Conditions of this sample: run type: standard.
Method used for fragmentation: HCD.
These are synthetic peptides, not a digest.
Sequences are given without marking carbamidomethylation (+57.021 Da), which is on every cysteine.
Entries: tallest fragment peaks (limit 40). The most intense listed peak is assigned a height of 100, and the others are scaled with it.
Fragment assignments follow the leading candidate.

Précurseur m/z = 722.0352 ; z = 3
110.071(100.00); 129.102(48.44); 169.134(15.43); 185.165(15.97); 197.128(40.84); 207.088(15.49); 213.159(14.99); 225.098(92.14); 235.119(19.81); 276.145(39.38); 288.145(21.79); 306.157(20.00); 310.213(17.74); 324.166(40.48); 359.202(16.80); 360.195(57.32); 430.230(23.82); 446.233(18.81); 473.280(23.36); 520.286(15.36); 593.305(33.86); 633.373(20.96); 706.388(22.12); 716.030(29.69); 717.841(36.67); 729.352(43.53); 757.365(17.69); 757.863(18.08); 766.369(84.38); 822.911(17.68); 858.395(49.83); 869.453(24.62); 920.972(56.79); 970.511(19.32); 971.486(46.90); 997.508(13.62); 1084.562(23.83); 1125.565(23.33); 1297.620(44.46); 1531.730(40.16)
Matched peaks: Imm-H 110.07; internal VP-CO 169.13; internal VL-CO 185.17; internal VP 197.13; b2-H2O+ 207.09; internal VL 213.16; b2+ 225.10; internal PH 235.12; b3-H2O+ 306.16; internal PVL 310.21; b3+ 324.17; y3+ 359.20; y4+ 446.23; b5+ 520.29; y5+ 593.31; b6+ 633.37; y6+ 706.39; precursor-H2O+++ 716.03; y12++ 717.84; y13-H2O++ 757.37; y13-NH3++ 757.86; y13++ 766.37; y14++ 822.91; y7+ 869.45; y16++ 920.97; y17++ 970.51; y8+ 997.51; y9+ 1125.57; y11+ 1297.62; y13+ 1531.73
Rank 1: HSVPVLPHGDQQYLFSPSR, 0.99
PTMs: none
Formula: C98H146N28O28
Mass error: -1.1 ppm
Matched intensity: 71%
Bond coverage: 13 of 18
Precursor neutral mass: 2163.084 Da
Residues the ladder does not order: H1-S2, P4-V5, G9-D10, P17-R19